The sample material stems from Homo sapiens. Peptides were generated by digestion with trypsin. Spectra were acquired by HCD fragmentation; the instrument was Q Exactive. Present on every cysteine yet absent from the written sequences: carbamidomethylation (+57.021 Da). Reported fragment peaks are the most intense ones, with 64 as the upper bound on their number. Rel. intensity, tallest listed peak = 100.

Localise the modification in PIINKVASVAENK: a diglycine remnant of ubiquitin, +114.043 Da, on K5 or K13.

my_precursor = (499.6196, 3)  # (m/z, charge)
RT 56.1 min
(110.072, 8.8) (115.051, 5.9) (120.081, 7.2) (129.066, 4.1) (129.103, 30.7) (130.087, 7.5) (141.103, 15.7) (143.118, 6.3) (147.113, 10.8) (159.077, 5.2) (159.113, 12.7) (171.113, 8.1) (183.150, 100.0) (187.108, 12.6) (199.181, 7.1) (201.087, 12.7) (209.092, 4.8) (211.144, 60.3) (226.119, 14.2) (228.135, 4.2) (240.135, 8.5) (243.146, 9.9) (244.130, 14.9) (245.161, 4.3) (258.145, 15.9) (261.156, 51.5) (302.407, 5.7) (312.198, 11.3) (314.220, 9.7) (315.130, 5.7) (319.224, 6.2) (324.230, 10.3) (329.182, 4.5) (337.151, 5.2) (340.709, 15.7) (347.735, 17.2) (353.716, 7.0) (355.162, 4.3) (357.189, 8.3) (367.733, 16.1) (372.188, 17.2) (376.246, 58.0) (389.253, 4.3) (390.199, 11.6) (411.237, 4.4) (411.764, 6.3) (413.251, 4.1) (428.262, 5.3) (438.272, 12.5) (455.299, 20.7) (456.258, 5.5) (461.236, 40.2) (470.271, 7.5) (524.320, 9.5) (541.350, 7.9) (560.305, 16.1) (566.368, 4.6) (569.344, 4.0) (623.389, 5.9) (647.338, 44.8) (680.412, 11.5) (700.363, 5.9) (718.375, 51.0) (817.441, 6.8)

y4 at 461.236, y6 at 647.338 and y7 at 718.375 will fit K5 but will not fit K13. With the modification at K5, the peptide reads PIINK(+114.04)VASVAENK.

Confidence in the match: 99%
Assignments: y1-H2O = 129.103, y1-NH3 = 130.087, VA-CO internal = 143.118, y1 = 147.113, AS internal = 159.077, SV-CO internal = 159.113, VA internal = 171.113, a2 = 183.150, SV internal = 187.108, AE internal = 201.087, b2 = 211.144, IN internal = 228.135, VAS-H2O internal = 240.135, y2-H2O = 243.146, y2-NH3 = 244.130, VAS internal = 258.145, y2 = 261.156, AEN internal = 315.130, b3 = 324.230, ASVA internal = 329.182, b5++ = 340.709, NK(+114.04) internal = 357.189, y3-H2O = 372.188, y3 = 390.199, K(+114.04)VA internal = 413.251, b4 = 438.272, NK(+114.04)V internal = 456.258, y4 = 461.236, INK(+114.04) internal = 470.271, y5 = 560.305, INK(+114.04)V internal = 569.344, y6 = 647.338, b5 = 680.412, y7-H2O = 700.363, y7 = 718.375, y8 = 817.441